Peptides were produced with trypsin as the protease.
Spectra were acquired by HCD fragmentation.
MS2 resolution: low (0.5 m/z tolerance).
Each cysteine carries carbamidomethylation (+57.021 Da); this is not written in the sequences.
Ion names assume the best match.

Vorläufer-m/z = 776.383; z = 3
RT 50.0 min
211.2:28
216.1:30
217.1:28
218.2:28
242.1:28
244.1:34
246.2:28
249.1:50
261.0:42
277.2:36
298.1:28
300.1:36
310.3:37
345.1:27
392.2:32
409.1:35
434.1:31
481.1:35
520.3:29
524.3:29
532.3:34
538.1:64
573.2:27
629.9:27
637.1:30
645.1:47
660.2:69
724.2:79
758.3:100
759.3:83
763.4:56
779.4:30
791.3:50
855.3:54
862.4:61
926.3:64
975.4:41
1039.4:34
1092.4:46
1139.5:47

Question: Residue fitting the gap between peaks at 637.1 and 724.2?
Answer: Observed 87.1, residue mass 87.0, matched to serine (S).

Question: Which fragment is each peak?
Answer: {"409.1": "y_3", "538.1": "y_4", "637.1": "y_5", "724.2": "y_6", "855.3": "y_7", "926.3": "y_8", "1039.4": "y_9", "520.3": "y_9^2+", "244.1": "b_2", "573.2": "b_5", "1092.4": "b_9", "645.1": "b_11^2+", "216.1": "a_2"}

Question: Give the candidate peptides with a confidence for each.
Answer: QDLSEKYDIPVLAMSVESM(ox)R (almost certain)

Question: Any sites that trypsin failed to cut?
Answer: Yes: after K6 (1 in all).

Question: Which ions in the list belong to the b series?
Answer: b2, b5, b9 and b11.

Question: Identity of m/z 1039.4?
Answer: Ion: y_9. m/z: 1039.4. Corresponds to the last 9 residues (LAMSVESMR), charge 1+.

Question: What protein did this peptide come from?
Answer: Stage IV sporulation protein A (spoIVA, P35149), residues 202 to 221.